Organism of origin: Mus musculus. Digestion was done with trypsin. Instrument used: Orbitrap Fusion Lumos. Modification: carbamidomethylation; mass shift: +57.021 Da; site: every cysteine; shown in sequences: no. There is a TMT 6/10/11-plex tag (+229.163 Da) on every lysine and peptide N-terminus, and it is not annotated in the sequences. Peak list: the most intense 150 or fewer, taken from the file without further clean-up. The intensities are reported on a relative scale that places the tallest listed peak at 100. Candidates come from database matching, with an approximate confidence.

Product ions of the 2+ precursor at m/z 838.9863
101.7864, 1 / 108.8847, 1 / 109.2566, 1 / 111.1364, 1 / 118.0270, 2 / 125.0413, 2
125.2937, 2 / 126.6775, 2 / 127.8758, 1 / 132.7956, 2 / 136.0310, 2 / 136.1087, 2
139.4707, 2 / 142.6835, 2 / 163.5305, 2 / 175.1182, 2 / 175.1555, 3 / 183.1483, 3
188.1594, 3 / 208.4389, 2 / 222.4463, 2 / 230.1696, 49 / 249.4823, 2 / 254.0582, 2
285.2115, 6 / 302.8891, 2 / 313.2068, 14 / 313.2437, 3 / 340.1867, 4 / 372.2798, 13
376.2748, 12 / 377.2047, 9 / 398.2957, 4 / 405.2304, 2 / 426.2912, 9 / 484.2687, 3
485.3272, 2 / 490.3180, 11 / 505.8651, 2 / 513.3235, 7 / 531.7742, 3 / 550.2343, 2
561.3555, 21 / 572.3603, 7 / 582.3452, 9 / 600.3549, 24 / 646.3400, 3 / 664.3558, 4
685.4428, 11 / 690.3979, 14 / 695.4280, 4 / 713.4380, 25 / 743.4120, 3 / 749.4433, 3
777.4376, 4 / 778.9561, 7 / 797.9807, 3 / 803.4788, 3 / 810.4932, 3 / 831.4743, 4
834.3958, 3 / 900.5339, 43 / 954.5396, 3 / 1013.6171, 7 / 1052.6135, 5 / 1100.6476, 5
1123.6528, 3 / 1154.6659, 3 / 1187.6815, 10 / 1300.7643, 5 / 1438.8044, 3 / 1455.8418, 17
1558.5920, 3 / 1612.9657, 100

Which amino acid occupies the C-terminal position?
It is lysine (K).

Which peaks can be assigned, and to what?
376.2748 y_1 +K, 490.3180 y_2 +N, 561.3555 y_3 +A, 690.3979 y_4 +E, 803.4788 y_5 +I, 900.5339 y_6 +P, 1013.6171 y_7 +L, 1100.6476 y_8 +S, 1187.6815 y_9 +S, 1300.7643 y_10 +I, 377.2047 b_1 +M[+15.9949], 664.3558 b_4 +ISS, 777.4376 b_5 +L, 426.2912 b_2-CH4SO, 513.3235 b_3-CH4SO, 600.3549 b_4-CH4SO, 646.3400 b_4-H2O, 713.4380 b_5-CH4SO, 810.4932 b_6-CH4SO, 1052.6135 b_8-CH4SO, 1123.6528 b_9-CH4SO, 749.4433 a_5, 340.1867 internal PIE, 230.1696 tag ion

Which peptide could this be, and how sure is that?
M[+15.9949]ISSLPIEANK
How sure: 0.99

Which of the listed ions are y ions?
y1, y2, y3, y4, y5, y6, y7, y8, y9 and y10.

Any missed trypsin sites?
It has none.

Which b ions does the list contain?
b1, b4 and b5.